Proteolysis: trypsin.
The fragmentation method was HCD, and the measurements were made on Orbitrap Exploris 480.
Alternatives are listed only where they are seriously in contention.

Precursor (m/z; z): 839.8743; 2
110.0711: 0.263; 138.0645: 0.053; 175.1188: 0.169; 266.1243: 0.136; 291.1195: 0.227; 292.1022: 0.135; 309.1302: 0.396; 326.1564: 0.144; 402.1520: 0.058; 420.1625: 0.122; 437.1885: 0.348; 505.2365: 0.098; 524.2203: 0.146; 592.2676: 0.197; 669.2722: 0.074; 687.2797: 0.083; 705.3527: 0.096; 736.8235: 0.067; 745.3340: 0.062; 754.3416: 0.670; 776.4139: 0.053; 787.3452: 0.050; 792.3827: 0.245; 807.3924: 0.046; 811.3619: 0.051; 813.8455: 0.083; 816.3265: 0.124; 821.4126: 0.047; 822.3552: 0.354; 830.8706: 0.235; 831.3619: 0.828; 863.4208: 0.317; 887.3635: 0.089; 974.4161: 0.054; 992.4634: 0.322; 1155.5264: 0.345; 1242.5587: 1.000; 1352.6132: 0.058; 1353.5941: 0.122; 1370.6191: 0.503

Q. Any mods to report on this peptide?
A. Modifications to report: none.

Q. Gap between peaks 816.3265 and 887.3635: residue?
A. The peaks are 71.0370 apart, matching alanine (A) with residue mass 71.0371.

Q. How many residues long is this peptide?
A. Residues: 16.

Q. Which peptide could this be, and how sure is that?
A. GNHQSYEASLSGGTDR (confidence 0.99)

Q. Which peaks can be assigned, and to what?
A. {"imm. H": 110.0711, "y(1)": 175.1188, "internal-HQ": 266.1243, "b(3)-H2O": 291.1195, "b(3)-NH3": 292.1022, "b(3)": 309.1302, "b(4)-NH3": 420.1625, "b(4)": 437.1885, "y(5)": 505.2365, "b(5)": 524.2203, "y(6)": 592.2676, "b(6)-H2O": 669.2722, "b(6)": 687.2797, "y(7)": 705.3527, "y(14)-H2O 2+": 745.3340, "y(14) 2+": 754.3416, "y(8)": 792.3827, "y(15) 2+": 811.3619, "b(7)": 816.3265, "prec-H2O 2+": 830.8706, "prec-NH3 2+": 831.3619, "y(9)": 863.4208, "b(8)": 887.3635, "y(10)": 992.4634, "y(11)": 1155.5264, "y(12)": 1242.5587, "y(13)-H2O": 1352.6132, "y(13)-NH3": 1353.5941, "y(13)": 1370.6191}

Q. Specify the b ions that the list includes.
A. b3, b4, b5, b6, b7 and b8.

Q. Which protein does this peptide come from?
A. SusC/RagA family TonB-linked outer membrane protein (DWW10_10320, A0A412Y9A3, Bacteroides intestinalis), residues 435 to 450; it is shared, with other genes numbering 5.

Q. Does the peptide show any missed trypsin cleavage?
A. No site was missed.

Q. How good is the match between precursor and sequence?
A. The deviation from the calculated m/z of 839.8744 is -0.1 ppm.